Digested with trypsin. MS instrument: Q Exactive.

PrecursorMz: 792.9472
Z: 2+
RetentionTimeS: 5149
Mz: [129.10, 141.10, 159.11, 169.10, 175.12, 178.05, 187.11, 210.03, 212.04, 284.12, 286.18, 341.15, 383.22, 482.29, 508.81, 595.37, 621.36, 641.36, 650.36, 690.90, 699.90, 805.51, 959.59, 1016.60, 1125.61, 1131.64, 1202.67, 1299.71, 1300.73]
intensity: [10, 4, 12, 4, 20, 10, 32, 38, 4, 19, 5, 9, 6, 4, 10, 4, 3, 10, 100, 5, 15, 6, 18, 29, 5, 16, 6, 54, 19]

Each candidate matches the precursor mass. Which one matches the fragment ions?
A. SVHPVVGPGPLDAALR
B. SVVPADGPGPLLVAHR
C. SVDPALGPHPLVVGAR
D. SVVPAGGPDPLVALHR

Candidate B. The b and y ion matches total 3 for A, 15 for B, 3 for C and 10 for D.

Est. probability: 0.99
Peak assignments:
159.11 → a2
169.10 → b2-H2O
175.12 → y1
187.11 → b2
284.12 → internal PAD
286.18 → b3
341.15 → internal PADG
383.22 → y3
482.29 → y4
508.81 → y10^2
595.37 → y5
641.36 → y13-H2O^2
650.36 → y13^2
690.90 → y14-H2O^2
699.90 → y14^2
805.51 → y7
959.59 → y9
1016.60 → y10
1131.64 → y11
1202.67 → b13
1299.71 → y13